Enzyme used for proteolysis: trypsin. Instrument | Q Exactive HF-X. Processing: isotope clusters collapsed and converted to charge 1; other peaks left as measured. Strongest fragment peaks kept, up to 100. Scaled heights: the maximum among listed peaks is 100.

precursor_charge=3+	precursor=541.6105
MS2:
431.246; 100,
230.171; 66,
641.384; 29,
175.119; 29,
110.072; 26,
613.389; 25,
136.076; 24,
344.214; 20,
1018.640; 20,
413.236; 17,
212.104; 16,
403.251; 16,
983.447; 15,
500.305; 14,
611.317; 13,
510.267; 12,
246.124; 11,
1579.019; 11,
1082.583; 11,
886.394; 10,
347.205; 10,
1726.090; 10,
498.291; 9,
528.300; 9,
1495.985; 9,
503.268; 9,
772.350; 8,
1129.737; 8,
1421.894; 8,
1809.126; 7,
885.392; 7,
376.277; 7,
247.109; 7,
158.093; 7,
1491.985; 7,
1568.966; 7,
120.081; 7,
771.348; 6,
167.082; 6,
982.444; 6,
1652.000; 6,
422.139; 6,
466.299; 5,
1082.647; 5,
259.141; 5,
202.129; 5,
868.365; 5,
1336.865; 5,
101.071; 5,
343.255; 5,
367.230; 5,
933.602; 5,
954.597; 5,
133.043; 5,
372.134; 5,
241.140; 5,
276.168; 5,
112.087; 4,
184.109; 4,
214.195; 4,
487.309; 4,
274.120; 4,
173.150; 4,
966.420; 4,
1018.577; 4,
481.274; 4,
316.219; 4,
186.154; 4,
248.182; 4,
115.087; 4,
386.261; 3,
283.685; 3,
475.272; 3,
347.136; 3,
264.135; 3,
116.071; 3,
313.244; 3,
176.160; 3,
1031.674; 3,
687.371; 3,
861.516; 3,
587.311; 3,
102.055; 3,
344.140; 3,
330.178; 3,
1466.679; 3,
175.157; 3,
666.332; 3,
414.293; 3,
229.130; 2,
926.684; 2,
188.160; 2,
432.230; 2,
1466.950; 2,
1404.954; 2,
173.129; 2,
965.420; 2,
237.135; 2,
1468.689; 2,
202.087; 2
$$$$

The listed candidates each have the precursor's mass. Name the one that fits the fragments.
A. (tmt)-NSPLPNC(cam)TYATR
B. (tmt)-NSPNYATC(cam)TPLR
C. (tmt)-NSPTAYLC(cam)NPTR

Answer: A
The b and y ions that match come to 12 for A, 4 for B and 5 for C.

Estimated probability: 99%
Ion assignments:
* 112.087 = imm(R-NH3)
* 133.043 = imm(C(cam))
* 136.076 = imm(Y)
* 158.093 = y1-NH3
* 175.119 = y1
* 230.171 = tag ion
* 259.141 = y2-NH3
* 276.168 = y2
* 316.219 = a1
* 330.178 = y3-NH3
* 344.214 = b1
* 347.205 = y3
* 372.134 = int. PNC(cam)
* 403.251 = a2
* 413.236 = b2-H2O
* 431.246 = b2
* 500.305 = a3
* 510.267 = y4
* 528.300 = b3
* 611.317 = y5
* 613.389 = a4
* 641.384 = b4
* 771.348 = y6
* 868.365 = y7-NH3
* 885.392 = y7
* 965.420 = y8-NH3
* 982.444 = y8